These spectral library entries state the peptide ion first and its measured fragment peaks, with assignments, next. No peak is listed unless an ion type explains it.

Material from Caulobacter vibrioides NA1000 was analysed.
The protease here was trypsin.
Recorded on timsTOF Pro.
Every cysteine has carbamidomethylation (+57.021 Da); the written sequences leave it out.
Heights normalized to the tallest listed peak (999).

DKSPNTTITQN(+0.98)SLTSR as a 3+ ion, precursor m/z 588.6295
{313.184, 100} = int. KSP; {363.200, 282} = y3+; {394.700, 209} = y7-H2O++; {403.703, 312} = y7++; {454.234, 250} = y8++; {471.227, 124} = b9-NH3++
{476.286, 347} = y4+; {552.787, 126} = y10-NH3++; {563.320, 124} = y5+; {625.300, 103} = b6-H2O+; {643.300, 186} = b6+; {644.808, 99} = b12++
{678.339, 857} = y6+; {716.359, 293} = a7+; {726.333, 999} = b7-H2O+; {744.351, 250} = b7+; {760.872, 97} = y14++; {789.373, 121} = y7-NH3+
{806.400, 294} = y7+; {857.428, 99} = b8+; {907.442, 432} = y8+; {1020.527, 124} = y9+
Confidence: high

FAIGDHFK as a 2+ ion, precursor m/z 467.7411
{219.113, 32} = b2+; {294.179, 172} = y2+; {358.689, 51} = y6++; {394.201, 226} = y7++; {423.200, 39} = int. IGDH; {431.238, 283} = y3+
{457.181, 156} = int. GDHF; {504.240, 39} = b5+; {546.268, 74} = y4+; {585.273, 115} = y5-H2O+; {603.287, 919} = y5+; {613.305, 27} = a6+
{641.310, 100} = b6+; {698.358, 39} = y6-H2O+; {716.372, 999} = y6+; {769.399, 43} = y7-H2O+; {787.408, 610} = y7+
Confidence: high

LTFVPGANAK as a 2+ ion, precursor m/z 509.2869
{218.152, 24} = y2+; {332.192, 34} = y3+; {340.163, 33} = int. PGAN; {344.200, 202} = b3-H2O+; {348.189, 16} = int. TFV; {362.207, 25} = b3+
{403.230, 29} = y4+; {433.278, 31} = a4+; {461.271, 14} = b4+; {540.280, 53} = y6-NH3+; {557.302, 999} = y6+; {656.370, 172} = y7+
{803.441, 185} = y8+; {904.485, 59} = y9+
Confidence: high

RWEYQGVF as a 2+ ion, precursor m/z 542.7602
{343.187, 39} = b2+; {402.179, 47} = b6-NH3++; {410.689, 71} = b6++; {472.229, 106} = b3+; {617.287, 35} = b4-H2O+; {735.358, 29} = a5+
{763.350, 524} = b5+; {803.341, 113} = b6-NH3+; {820.373, 999} = b6+; {891.442, 174} = a7+; {919.436, 396} = b7+
Confidence: fairly high